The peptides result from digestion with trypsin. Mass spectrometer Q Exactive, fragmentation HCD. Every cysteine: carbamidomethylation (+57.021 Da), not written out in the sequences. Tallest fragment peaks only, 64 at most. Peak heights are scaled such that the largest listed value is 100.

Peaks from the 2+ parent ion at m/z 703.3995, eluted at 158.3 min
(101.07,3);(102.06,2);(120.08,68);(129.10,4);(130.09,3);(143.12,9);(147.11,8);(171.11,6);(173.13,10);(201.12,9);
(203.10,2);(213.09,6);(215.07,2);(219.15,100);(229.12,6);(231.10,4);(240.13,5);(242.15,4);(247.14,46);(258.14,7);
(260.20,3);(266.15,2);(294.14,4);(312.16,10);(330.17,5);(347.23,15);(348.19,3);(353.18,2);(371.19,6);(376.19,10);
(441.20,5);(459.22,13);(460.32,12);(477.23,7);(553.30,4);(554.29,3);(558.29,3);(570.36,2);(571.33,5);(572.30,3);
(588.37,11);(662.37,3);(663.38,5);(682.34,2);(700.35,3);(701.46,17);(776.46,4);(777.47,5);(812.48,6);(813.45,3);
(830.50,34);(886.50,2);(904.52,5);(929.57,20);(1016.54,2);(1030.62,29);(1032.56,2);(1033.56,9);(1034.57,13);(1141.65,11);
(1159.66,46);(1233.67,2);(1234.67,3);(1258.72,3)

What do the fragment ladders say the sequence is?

Precursor record: m/z 703.3995 | charge 2+ | neutral mass 1404.784 Da.

y series | from C-terminus | start H2O + H+ (19.018):
y1 147.11: +128.09 = K
y2 260.20: +113.09 = L/I
y3 347.23: +87.03 = S
y4 460.32: +113.09 = L/I
y5 588.37: +128.05 = Q
y6 701.46: +113.09 = L/I
y7 830.50: +129.04 = E
y8 929.57: +99.07 = V
y9 1030.62: +101.05 = T
y10 1159.66: +129.04 = E
y11 1258.72: +99.06 = V
The whole peptide (MH+) lies 147.07 above the last y ion, matching F

b-ion series, N-terminus onward, starting at 1.007 (a proton):
b2 247.14: +246.13 = a gap (could be F + V, in either order)
b3 376.19: +129.05 = E
b4 477.23: +101.04 = T

Peptide: FVETVELQISLK | calculated mass: 1404.786 Da. The steps do not tell L from I, so the letters chosen there are not shown by the ladders.

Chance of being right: 99%
What each peak is: {"immonium Q": 101.07, "immonium E": 102.06, "immonium F": 120.08, "y1-18": 129.10, "y1-17": 130.09, "y1": 147.11, "internal TV-28": 173.13, "internal TV": 201.12, "internal ET-28": 203.10, "internal ET-18": 213.09, "a2": 219.15, "internal VE": 229.12, "internal ET": 231.10, "internal LQ": 242.15, "b2": 247.14, "y2": 260.20, "internal VET-18": 312.16, "internal VET": 330.17, "y3": 347.23, "a3": 348.19, "internal ELQ-18": 353.18, "internal ELQ": 371.19, "b3": 376.19, "b4-18": 459.22, "y4": 460.32, "b4": 477.23, "b5-18": 558.29, "y5-18": 570.36, "y10-18(2+)": 571.33, "y5": 588.37, "y6": 701.46, "y7": 830.50, "y8": 929.57, "y9": 1030.62, "y10-18": 1141.65, "y10": 1159.66, "y11": 1258.72}